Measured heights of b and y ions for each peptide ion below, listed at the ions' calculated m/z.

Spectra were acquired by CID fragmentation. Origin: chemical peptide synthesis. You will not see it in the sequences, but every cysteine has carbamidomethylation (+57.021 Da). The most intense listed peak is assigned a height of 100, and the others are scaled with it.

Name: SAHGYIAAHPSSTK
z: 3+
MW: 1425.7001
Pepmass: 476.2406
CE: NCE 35
Mass	relative abundance	Ion
147.11	2	y1
159.08	2	b2
168.10	1	y3++
177.08	1	b4++
248.16	4	y2
260.14	9	y5++
296.14	14	b3
315.16	1	b6++
328.67	11	y6++
335.19	2	y3
350.67	1	b7++
353.16	4	b4
364.19	4	y7++
386.19	1	b8++
399.71	8	y8++
422.22	6	y4
454.72	47	b9++
456.25	12	y9++
503.25	1	b10++
516.22	4	b5
519.28	100	y5
537.78	11	y10++
546.76	4	b11++
566.29	61	y11++
590.28	4	b12++
629.30	6	b6
634.82	40	y12++
640.80	6	b13++
656.34	16	y6
670.34	2	y13++
700.34	6	b7
727.37	9	y7
771.38	34	b8
798.41	10	y8
908.44	4	b9
911.49	2	y9
1074.56	1	y10
1092.52	1	b11
1131.58	1	y11

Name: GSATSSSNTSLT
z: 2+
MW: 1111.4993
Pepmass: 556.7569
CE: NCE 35
Mass	relative abundance	Ion
216.10	11	b3
233.15	2	y2
317.15	72	b4
320.18	9	y3
404.18	39	b5
421.23	14	y4
491.21	39	b6
535.27	56	y5
578.24	15	b7
622.30	29	y6
692.28	51	b8
709.34	68	y7
793.33	39	b9
796.37	100	y8
880.36	23	b10
897.42	69	y9
968.45	3	y10
993.45	8	b11

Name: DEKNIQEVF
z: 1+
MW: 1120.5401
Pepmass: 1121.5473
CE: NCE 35
Mass	relative abundance	Ion
373.17	4	b3
487.21	6	b4
522.26	3	y4
600.30	20	b5
635.34	1	y5
728.36	14	b6
857.40	22	b7
877.48	13	y7
956.47	100	b8
1006.52	27	y8